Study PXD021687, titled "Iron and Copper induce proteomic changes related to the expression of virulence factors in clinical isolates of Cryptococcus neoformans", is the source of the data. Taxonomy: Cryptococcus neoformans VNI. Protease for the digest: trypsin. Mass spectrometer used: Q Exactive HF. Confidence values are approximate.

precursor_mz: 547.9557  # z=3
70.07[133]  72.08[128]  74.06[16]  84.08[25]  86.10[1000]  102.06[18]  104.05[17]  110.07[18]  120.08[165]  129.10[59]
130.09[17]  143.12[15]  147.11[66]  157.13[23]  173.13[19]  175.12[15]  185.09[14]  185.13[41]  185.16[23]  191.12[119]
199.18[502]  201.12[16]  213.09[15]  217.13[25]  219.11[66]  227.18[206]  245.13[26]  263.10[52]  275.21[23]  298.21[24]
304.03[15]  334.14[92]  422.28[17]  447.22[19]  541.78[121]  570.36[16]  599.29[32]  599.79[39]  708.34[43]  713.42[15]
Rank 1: LLAFDPFGTEEFKK, probability 99%
Mods: none; Molecular formula: C79H116N16O22; Precursor mass error: +0.2 ppm; Bond coverage: 7 of 13; Protein match: D-lactate dehydrogenase (CNAG_00832, J9VFV7); Position in protein: 173-186; Protein's organism: Cryptococcus neoformans; Residues whose order the peaks leave open: P6-E11
Marked peaks: 147.11 [y1] | 74.06 [y1++] | 275.21 [y2] | 422.28 [y3] | 541.78 [y9++] | 599.29 [y10++] | 708.34 [y12++] | 227.18 [b2] | 298.21 [b3] | 129.10 [y1-H2O] | 130.09 [y1-NH3] | 199.18 [a2] | 157.13 [int LA-CO] | 185.09 [int DP-CO] | 185.13 [int LA] | 191.12 [int AF-CO] | 213.09 [int DP] | 217.13 [int PF-CO] | 219.11 [int AF] | 245.13 [int PF] | 263.10 [int FD] | 334.14 [int AFD] | 447.22 [int LAFD] | 70.07 [immonium P] | 84.08 [immonium K-NH3] | 86.10 [immonium L/I] | 102.06 [immonium E] | 120.08 [immonium F] | 599.79 [y10++ 13C]